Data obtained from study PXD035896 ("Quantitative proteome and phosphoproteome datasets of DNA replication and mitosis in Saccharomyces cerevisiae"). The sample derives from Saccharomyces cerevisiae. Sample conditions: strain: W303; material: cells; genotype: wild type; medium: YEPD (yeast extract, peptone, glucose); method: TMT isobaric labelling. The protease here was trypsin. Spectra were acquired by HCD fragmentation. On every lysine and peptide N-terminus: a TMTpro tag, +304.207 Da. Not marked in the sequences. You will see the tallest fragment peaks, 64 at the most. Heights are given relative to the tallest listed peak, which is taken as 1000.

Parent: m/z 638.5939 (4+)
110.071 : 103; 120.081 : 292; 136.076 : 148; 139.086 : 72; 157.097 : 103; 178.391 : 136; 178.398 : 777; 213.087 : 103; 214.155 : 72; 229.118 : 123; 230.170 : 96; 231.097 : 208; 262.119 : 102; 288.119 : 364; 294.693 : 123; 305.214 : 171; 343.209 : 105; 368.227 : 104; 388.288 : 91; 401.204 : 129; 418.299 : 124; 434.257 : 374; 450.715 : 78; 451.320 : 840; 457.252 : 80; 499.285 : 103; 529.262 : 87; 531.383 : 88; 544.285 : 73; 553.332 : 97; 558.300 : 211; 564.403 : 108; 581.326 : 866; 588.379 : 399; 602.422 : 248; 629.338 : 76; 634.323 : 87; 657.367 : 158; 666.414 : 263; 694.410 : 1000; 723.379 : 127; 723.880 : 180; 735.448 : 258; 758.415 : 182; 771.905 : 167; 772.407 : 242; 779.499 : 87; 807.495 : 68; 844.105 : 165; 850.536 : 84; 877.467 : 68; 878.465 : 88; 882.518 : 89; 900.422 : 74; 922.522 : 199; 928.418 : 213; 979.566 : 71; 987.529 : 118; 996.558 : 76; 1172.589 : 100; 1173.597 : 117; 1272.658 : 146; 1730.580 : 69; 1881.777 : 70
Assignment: EFLLDSPSTNFNFFHK
Conf.: very strong
Mods: only the fixed ones
Matched intensity: 54%
Backbone bonds with an ion: 13 of 15
From protein: Nuclear division defective protein 1 (NDD1, Q08887)
Position in protein: 163-178
Species: Saccharomyces cerevisiae
Precursor neutral mass: 2550.346 Da
Residues whose order the peaks leave open: S8-T9, N10-F11
Assignments:
- immonium H, 110.071
- immonium F, 120.081
- int. LD, 229.118
- int. NF, 262.119
- y2^2, 294.693
- tag ion, 305.214
- y3^2, 368.227
- b1, 434.257
- y1, 451.320
- a2, 553.332
- b2, 581.326
- y2, 588.379
- y7^2, 629.338
- a3, 666.414
- b3, 694.410
- y9^2, 723.379
- y9^2 iso1, 723.880
- y3, 735.448
- y10^2, 771.905
- y10^2 iso1, 772.407
- a4, 779.499
- b4, 807.495
- y4, 882.518
- b5, 922.522
- y5, 996.558